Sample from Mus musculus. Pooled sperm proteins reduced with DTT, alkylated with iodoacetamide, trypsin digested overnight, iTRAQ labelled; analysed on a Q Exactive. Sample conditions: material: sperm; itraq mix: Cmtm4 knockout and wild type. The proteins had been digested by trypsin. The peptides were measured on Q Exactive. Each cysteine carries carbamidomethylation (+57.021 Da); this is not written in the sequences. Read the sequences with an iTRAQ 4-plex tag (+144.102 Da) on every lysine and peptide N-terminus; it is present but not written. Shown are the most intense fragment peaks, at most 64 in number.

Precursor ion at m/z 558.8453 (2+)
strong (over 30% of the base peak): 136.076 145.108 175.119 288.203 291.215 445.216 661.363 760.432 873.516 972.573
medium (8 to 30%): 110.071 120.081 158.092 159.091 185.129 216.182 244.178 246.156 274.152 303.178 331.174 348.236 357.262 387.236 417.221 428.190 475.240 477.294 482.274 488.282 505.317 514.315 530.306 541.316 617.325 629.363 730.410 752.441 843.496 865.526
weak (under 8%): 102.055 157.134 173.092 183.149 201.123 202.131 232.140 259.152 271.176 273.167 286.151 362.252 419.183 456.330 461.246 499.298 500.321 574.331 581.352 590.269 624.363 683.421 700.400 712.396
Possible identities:
1. VLVSLSAAGR, high, 99%
Precursor mass error: -2.1 ppm; Intensity explained: 30%; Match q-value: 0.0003; From protein: Annexin A4 (Anxa4, P97429); Protein's organism: Mus musculus; Measured neutral mass: 1115.676 Da; Residues the ladder does not order: S6-A7
Matched peaks: 145.108 = intact tag; 158.092 = y1-NH3; 175.119 = y1; 216.182 = a1; 232.140 = y2; 244.178 = b1; 286.151 = y3-NH3; 303.178 = y3; 357.262 = b2; 456.330 = b3; 461.246 = y5; 574.331 = y6; 661.363 = y7; 760.432 = y8; 873.516 = y9